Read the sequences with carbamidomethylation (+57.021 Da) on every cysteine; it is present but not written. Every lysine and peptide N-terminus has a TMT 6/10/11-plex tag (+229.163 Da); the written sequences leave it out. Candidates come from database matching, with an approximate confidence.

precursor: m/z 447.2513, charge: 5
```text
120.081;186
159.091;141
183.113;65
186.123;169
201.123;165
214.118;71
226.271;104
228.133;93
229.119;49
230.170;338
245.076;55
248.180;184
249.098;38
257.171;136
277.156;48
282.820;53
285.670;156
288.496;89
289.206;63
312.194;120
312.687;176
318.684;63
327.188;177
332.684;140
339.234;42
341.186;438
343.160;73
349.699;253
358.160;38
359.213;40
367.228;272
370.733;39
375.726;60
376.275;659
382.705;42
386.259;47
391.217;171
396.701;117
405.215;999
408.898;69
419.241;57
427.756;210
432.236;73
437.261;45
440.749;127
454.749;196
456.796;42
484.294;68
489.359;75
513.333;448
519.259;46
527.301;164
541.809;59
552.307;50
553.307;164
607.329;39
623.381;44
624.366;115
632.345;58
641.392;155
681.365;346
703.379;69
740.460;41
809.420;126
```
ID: HWQQVLEDINVQHK, 99%
PTMs: only the fixed ones; Molecular formula: C95[13C]8H160N26[15N]2O27; Calculated mass: 2231.2217 Da; Error: -0.7 ppm; Intensity explained: 68%; Bonds covered: 12 of 13; Protein: Mediator of RNA polymerase II transcription subunit 28 (MED28, Q9H204); Precursor neutral mass: 2231.220 Da
Marked peaks:
- 376.275: y1
- 513.333: y2
- 257.171: y2++
- 641.392: y3
- 740.460: y4
- 370.733: y4++
- 427.756: y5++
- 484.294: y6++
- 541.809: y7++
- 367.228: b1
- 553.307: b2
- 277.156: b2++
- 681.365: b3
- 341.186: b3++
- 809.420: b4
- 405.215: b4++
- 454.749: b5++
- 623.381: y3-H2O
- 624.366: y3-NH3
- 312.687: y3-NH3++
- 419.241: y5-NH3++
- 396.701: b4-NH3++
- 339.234: a1
- 186.123: int. NV-CO
- 201.123: int. DI-CO
- 214.118: int. NV
- 228.133: int. QV
- 229.119: int. DI
- 245.076: int. ED
- 343.160: int. DIN
- 358.160: int. LED
- 159.091: immonium W
- 230.170: cleaved tag

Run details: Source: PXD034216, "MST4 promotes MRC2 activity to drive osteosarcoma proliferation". Sample origin: Homo sapiens. Conditions of this sample: strain: SaOS-2; material: osteosarcoma cells; tmt mix: MST4 overexpression and empty vector control, three replicates each. The proteins were cleaved with trypsin. Measured on Orbitrap Fusion (HCD).